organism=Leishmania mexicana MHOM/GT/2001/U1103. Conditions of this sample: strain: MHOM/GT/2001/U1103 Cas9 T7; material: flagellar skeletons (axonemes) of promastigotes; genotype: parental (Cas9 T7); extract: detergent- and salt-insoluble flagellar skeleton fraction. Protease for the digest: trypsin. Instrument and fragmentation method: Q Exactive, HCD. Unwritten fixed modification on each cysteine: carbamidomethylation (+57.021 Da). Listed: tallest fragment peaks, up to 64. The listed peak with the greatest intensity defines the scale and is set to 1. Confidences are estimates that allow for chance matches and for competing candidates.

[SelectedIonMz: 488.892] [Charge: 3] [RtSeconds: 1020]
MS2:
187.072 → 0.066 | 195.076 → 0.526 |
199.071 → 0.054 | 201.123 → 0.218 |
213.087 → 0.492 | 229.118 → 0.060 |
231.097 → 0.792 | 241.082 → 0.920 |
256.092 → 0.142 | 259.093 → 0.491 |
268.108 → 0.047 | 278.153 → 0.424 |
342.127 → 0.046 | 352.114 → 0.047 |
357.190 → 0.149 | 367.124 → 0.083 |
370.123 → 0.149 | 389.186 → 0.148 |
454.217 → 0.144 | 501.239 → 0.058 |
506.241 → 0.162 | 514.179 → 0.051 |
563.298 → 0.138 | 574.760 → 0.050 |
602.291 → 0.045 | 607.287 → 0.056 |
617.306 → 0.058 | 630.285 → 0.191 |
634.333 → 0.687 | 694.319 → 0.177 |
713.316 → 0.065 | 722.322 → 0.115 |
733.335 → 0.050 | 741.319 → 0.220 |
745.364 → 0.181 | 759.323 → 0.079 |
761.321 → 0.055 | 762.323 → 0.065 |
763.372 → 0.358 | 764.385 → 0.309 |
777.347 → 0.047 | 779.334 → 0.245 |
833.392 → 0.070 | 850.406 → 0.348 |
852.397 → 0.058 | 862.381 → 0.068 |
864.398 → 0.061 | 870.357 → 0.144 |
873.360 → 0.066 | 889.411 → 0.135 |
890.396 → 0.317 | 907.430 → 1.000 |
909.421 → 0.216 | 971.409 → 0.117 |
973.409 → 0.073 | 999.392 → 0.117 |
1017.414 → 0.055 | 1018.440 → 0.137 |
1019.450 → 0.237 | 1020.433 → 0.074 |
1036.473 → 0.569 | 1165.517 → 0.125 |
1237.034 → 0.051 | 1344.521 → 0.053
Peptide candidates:
#1 AVEEEGSEAREMK | confident
Modified residues: none; Calculated mass: 1463.6562 Da; Explained intensity: 41%; Bonds covered: 8 of 12; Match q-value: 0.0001; From protein: Uncharacterized protein (LMXM_22_0730, E9AVQ7); Residues the ladder does not order: A1-E3, R10-E11, M12-K13
Assignments: [(278.153, "y2"), (357.190, "int EAR"), (389.186, "y3-H2O"), (454.217, "y8²⁺"), (563.298, "y4"), (617.306, "y5-NH3"), (634.333, "y5"), (745.364, "y6-H2O"), (763.372, "y6"), (833.392, "y7-NH3"), (850.406, "y7"), (889.411, "y8-H2O"), (890.396, "y8-NH3"), (907.430, "y8"), (1019.450, "y9-NH3"), (1036.473, "y9"), (1165.517, "y10")]